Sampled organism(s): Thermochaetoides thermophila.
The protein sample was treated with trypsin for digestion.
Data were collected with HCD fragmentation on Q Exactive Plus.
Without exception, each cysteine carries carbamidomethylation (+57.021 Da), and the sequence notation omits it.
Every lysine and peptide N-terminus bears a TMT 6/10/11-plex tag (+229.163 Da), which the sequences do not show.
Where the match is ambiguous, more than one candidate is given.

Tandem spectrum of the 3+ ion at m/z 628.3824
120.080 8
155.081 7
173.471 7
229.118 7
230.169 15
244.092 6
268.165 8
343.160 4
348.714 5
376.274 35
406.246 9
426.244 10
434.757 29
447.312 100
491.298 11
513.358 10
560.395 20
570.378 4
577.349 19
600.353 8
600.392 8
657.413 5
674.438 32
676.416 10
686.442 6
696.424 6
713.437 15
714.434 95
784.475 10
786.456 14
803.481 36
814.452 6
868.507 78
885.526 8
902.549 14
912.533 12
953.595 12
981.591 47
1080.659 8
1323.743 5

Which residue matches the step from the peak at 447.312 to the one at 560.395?
The match is leucine or isoleucine (L/I): gap 113.083, residue mass 113.084.

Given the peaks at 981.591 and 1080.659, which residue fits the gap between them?
Observed 99.068, residue mass 99.068, matched to valine (V).

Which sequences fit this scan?
LGLSNPGLVENIAK, very high

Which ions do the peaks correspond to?
155.08 [internal-PG], 229.12 [internal-VE], 230.17 [cleaved tag], 244.09 [internal-EN], 268.17 [internal-PGL], 343.16 [internal-VEN], 376.27 [y1], 447.31 [y2], 513.36 [b3], 560.40 [y3], 600.39 [b4], 657.41 [y4-NH3], 674.44 [y4], 686.44 [a5], 696.42 [b5-H2O], 714.43 [b5], 786.46 [y5-NH3], 803.48 [y5], 868.51 [b7], 885.53 [y6-NH3], 902.55 [y6], 953.60 [a8], 981.59 [b8], 1080.66 [b9], 1323.74 [b11]

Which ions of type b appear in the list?
b3, b4, b5, b7, b8, b9 and b11.

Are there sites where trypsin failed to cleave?
None present.

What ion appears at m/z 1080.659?
m/z 1080.659, ion b9, the first 9 residues (LGLSNPGLV), charge 1+.